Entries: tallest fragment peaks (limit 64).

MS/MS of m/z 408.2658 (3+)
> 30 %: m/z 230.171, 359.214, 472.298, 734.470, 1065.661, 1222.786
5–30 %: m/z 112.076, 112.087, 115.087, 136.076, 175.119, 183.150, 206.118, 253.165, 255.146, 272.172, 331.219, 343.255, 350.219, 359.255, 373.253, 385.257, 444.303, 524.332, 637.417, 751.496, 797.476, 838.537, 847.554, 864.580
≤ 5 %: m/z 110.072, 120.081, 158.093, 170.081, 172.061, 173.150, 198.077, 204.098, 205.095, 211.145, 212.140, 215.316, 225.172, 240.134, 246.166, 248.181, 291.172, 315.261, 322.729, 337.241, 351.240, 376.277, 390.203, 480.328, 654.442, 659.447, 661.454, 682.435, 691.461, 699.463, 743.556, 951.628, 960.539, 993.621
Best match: [TMT6plex]-ELPLRLPR - almost certain, 99%
Formula: C53[13C]4H100N15[15N]O13; Calculated monoisotopic mass: 1221.7760 Da; Share of listed intensity explained: 69%; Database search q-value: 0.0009; Protein match: Bromo adjacent homology domain-containing 1 protein (BAHD1, Q8TBE0); Location: 220-227; Species: Homo sapiens; Residues the ladder does not order: none
Fragment ions: 175.12 -> y(1); 272.17 -> y(2); 385.26 -> y(3); 654.44 -> y(5); 751.50 -> y(6); 864.58 -> y(7); 359.21 -> b(1); 472.30 -> b(2); 682.44 -> b(4); 838.54 -> b(5); 951.63 -> b(6); 158.09 -> y(1)-NH3; 255.15 -> y(2)-NH3; 524.33 -> y(4)-NH3; 637.42 -> y(5)-NH3; 734.47 -> y(6)-NH3; 847.55 -> y(7)-NH3; 331.22 -> a(1); 444.30 -> a(2); 1222.79 -> parent; 183.15 -> int. LP-CO; 211.15 -> int. LP; 480.33 -> int. LPLR; 112.09 -> imm(R-NH3); 230.17 -> whole tag

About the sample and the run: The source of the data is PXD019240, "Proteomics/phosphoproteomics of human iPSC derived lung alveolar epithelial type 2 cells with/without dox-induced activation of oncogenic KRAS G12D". Sample origin: Homo sapiens. Sample details: strain: iPSC line with NKX2-1 GFP and SFTPC tdTomato reporters; material: iPSC-derived alveolar epithelial type 2 cells; genotype: doxycycline-inducible KRAS G12D in AAVS1; extract: whole proteome; tmt mix: doxycycline vs vehicle. The protease used was trypsin. The spectra were recorded on Q Exactive HF-X. The peak lists were processed by MaxQuant, which moves fragments of known charge to their 1+ m/z.